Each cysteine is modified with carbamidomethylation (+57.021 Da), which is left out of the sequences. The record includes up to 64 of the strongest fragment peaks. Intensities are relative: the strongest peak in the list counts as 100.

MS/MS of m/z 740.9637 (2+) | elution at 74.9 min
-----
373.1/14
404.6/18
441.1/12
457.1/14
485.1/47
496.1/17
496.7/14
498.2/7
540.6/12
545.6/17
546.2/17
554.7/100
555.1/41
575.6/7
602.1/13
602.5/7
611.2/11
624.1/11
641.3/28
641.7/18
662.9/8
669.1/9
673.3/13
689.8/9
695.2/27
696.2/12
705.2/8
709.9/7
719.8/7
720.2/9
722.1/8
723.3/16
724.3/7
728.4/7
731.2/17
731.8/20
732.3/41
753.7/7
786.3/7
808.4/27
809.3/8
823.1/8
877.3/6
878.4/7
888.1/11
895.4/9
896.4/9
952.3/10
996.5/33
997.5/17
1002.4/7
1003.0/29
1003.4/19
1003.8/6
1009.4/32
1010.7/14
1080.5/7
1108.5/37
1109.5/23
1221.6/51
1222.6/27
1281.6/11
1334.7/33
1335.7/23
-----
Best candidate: RNTIPILSNVLLK
Estimated confidence: near certain
Mods: none
Neutral mass: 1479.913 Da
Residues the ladder does not order: N2-I4, P5-I6
Fragment assignments: 373.1: y3 | 404.6: b7^2 | 457.1: a4 | 485.1: b4 | 554.7: b10^2 | 611.2: b11^2 | 662.9: y12^2 | 673.3: y6 | 695.2: b6 | 696.2: b6+i | 731.8: prec-H2O^2 | 786.3: y7 | 808.4: b7 | 809.3: b7+i | 877.3: b8-H2O | 878.4: b8-NH3 | 895.4: b8 | 996.5: y9 | 997.5: y9+i | 1009.4: b9 | 1080.5: a10 | 1108.5: b10 | 1109.5: b10+i | 1221.6: b11 | 1222.6: b11+i | 1334.7: b12 | 1335.7: b12+i

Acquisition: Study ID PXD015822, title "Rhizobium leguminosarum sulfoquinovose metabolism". The specimen is from Rhizobium cf. leguminosarum. Whole-cell lysates in SDS buffer, acetone precipitation, urea/thiourea resuspension, TCEP reduction, chloroacetamide alkylation, overnight trypsin digestion, C18 StageTip cleanup; label-free DDA on LTQ Orbitrap Elite. Conditions of this sample: material: whole cell lysate; treatment: sulfoquinovose. Digestion was done with trypsin. Instrument: LTQ Orbitrap Elite (fragmentation by CID). Fragment tolerance: 0.5 m/z.